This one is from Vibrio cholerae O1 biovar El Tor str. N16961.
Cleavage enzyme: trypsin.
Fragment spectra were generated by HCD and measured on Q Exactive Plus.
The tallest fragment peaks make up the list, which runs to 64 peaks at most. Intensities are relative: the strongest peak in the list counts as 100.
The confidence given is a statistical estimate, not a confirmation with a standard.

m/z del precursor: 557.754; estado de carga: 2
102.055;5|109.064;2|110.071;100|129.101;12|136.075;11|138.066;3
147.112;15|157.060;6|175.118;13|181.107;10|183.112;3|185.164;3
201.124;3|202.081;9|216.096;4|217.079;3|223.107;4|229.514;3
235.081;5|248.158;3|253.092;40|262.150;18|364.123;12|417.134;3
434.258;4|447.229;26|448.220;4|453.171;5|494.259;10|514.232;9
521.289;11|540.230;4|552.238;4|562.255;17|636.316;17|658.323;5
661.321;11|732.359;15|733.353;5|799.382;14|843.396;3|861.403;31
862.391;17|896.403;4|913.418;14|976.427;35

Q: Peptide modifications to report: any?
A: None to report.

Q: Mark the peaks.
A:
* 147.112 = y1
* 434.258 = y4
* 521.289 = y5
* 636.316 = y6
* 799.382 = y7
* 913.418 = y8
* 514.232 = y9 2+
* 202.081 = b2
* 129.101 = y1-H2O
* 896.403 = y8-NH3
* 136.075 = immonium Y

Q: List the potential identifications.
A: {"SNNYDSSSIK": "99%"}